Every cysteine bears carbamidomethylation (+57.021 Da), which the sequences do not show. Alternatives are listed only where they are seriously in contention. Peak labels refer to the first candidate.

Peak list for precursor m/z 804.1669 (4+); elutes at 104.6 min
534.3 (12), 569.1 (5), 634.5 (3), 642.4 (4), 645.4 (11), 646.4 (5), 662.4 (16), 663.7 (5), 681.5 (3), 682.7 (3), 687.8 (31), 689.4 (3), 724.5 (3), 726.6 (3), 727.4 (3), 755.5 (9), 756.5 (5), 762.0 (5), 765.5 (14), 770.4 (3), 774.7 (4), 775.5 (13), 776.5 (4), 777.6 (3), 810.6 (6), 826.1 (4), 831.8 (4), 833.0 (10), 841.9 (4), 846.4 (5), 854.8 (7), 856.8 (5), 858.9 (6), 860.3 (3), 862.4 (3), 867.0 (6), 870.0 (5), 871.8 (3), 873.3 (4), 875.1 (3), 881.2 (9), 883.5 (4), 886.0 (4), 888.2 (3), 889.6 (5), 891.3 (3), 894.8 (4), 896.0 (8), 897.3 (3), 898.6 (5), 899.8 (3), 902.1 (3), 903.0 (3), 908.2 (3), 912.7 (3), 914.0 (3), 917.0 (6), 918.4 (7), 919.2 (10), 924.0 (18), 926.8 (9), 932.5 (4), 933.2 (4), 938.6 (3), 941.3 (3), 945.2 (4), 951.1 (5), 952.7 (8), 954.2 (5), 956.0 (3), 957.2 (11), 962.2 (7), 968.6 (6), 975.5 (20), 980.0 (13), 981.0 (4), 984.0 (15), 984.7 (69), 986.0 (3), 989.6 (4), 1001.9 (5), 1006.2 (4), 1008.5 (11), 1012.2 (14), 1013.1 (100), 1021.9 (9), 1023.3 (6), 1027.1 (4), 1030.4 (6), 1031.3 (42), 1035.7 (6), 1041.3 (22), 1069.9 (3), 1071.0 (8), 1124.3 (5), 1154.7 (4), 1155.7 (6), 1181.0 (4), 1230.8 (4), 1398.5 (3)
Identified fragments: 634.5 y(5), 952.7 y(8) +ASC, 687.8 y(17)(3+), 642.4 b(6), 755.5 b(7) +I, 968.6 b(9) +VN, 1154.7 b(11) +GE, 1008.5 b(10)-NH3, 756.5 b(7) iso1
Top candidate: DRVTVAIVNGEPWDLTRPLEASCTLKLC 99%
Modifications: only the fixed ones
Elemental formula: C139H229N39O44S2
Explained intensity: 10%
Cleavages seen: 6 of 27
Species: Schizosaccharomyces pombe
Precursor neutral mass: 3212.638 Da

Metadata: The sample analysed here came from Schizosaccharomyces pombe OY26. Sample conditions: strain: oy26; material: whole cell lysate; extract: in-gel digest with AspN. The peptides result from digestion with Asp-N. How were the spectra acquired? On LTQ Orbitrap Elite, using CID. Fragments were measured at unit resolution, so match them within 0.5 m/z.